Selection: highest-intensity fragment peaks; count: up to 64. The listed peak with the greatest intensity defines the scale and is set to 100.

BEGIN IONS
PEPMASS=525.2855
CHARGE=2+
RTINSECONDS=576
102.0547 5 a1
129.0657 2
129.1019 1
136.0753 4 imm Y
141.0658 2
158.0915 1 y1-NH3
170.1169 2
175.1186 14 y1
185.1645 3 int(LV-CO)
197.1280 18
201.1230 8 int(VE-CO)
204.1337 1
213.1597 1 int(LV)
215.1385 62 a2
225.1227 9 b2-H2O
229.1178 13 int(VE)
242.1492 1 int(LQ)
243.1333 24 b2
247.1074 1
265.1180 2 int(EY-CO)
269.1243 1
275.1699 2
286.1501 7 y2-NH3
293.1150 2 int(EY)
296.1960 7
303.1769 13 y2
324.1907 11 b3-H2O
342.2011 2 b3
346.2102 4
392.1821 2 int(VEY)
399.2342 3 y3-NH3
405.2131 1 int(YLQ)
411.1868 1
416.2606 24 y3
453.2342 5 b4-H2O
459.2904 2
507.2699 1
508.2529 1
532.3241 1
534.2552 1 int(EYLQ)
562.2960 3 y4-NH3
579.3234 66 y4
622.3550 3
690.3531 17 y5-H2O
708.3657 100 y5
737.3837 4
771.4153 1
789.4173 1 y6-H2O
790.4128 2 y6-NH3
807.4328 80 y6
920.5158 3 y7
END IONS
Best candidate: ELVEYLQR (confidence 99%)
Calculated monoisotopic mass: 1048.5553 Da; Precursor mass error: +1.1 ppm; Explained intensity: 90%; Bond coverage: 7 of 7; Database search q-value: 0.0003; Order not shown by the fragments: none

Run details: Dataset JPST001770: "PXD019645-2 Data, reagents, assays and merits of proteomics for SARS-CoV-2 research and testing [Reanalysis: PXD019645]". For digestion, trypsin was used. Acquired on Orbitrap Fusion Lumos.